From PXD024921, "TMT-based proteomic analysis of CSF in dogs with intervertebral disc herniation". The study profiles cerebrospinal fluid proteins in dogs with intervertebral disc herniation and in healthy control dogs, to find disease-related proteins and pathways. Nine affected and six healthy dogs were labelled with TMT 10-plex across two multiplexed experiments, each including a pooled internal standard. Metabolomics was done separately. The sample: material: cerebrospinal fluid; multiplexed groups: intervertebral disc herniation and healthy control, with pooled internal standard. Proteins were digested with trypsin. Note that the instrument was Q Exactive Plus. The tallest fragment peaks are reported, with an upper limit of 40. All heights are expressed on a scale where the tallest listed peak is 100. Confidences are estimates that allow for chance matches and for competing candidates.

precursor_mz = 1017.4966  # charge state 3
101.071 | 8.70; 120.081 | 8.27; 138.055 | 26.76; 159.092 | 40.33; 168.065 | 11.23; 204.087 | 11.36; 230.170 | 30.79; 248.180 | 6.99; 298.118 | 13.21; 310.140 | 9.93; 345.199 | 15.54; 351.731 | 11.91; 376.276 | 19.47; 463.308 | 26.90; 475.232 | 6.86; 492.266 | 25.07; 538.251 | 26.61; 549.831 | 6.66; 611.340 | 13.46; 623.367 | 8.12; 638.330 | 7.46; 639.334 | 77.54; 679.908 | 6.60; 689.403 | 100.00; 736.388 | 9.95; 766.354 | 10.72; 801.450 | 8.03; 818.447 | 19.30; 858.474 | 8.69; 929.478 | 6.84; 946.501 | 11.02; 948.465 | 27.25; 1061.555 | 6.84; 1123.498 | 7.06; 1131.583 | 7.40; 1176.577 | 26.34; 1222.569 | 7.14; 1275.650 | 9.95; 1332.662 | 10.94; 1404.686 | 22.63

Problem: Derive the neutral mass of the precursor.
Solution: The calculation (m/z − 1.00728) × 3 returns 3049.468 Da.

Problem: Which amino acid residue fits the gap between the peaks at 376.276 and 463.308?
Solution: A difference of 87.032 is observed; it matches serine (S), residue mass 87.032.

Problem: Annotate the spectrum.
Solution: 376.276 is y1 +K[TMT6plex], 463.308 is y2 +S, 689.403 is y4 +PE, 818.447 is y5 +E, 946.501 is y6 +Q, 1131.583 is y8 +GQ, 1332.662 is y10 +SN, 345.199 is b1 +[TMT6plex]-D, 492.266 is b2 +F, 639.334 is b3 +F, 736.388 is b4 +P, 948.465 is b6 +PD, 1061.555 is b7 +I, 1176.577 is b8 +D, 1275.650 is b9 +V, 1404.686 is b10 +E, 929.478 is y6-NH3, 611.340 is a3, 310.140 is int PPD, 538.251 is int PPDID, 101.071 is imm Q, 120.081 is imm F, 159.092 is imm W, 230.170 is cleaved tag

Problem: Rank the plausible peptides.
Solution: [TMT6plex]-DFFPPDIDVEWQSNGQQEPESK[TMT6plex] (confidence 99%)

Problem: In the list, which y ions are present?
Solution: y1, y2, y4, y5, y6, y8 and y10.